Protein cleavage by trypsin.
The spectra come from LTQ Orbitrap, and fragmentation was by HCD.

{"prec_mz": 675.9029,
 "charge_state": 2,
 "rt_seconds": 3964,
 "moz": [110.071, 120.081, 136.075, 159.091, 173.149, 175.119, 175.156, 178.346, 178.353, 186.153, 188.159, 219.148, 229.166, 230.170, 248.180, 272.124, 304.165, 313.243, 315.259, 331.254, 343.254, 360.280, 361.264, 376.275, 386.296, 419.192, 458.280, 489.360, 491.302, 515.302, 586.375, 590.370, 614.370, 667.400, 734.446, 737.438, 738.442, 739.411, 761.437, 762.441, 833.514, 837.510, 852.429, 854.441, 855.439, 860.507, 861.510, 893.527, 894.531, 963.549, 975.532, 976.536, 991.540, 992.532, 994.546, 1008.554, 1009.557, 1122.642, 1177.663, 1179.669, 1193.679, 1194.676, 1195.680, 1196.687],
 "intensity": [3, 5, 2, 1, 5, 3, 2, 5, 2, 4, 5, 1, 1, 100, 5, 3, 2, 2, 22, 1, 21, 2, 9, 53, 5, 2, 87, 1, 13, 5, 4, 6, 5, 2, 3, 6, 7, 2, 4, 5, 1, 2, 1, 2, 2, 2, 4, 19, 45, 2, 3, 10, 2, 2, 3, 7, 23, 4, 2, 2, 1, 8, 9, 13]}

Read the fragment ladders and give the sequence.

Precursor: m/z 675.9029; charge: 2+; neutral mass: 1349.791 Da.

y ions, from the C-terminus, starting at water plus a proton (19.018):
y1 376.275: +357.257 = K(+229.16)
y2 491.302: +115.027 = D
y3 590.370: +99.068 = V
y4 737.438: +147.068 = F
y 893.527: +156.089 = a gap that fits R, or G + V (order open)
y 1008.554: +115.027 = perhaps D
Step from the final y ion to the whole peptide (MH+): 342.24 = L/I with the terminal +229.16

The b ions, taken from the N-terminus, build up from a proton (1.007):
b1 343.254: +342.247 = L/I with the terminal +229.16
b2 458.280: +115.026 = perhaps D
b3 515.302: +57.022 = G
b4 614.370: +99.068 = V
b5 761.437: +147.067 = F
b6 860.507: +99.070 = V
b7 975.532: +115.025 = D
From the end of the b ladder to the whole peptide (MH+, less water): 357.26 = K(+229.16)

What the steps support is (tmt)-L<115.026>GVFVDK(tmt); they leave the rest open. Each L may be isoleucine.

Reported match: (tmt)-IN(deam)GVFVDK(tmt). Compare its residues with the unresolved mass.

115.026 Da is N(deam), whose residues add up to 115.027.
The peptide's calculated mass is 1349.796 Da.

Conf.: near certain
Fragment matches: 120.081 -> imm F, 230.170 -> tag ion, 272.124 -> int. N(deam)GV, 304.165 -> int. GVF, 315.259 -> a1, 343.254 -> b1, 376.275 -> y1, 419.192 -> int. N(deam)GVF, 458.280 -> b2, 491.302 -> y2, 515.302 -> b3, 586.375 -> a4, 590.370 -> y3, 614.370 -> b4, 737.438 -> y4, 761.437 -> b5, 860.507 -> b6, 893.527 -> y6, 975.532 -> b7, 1008.554 -> y7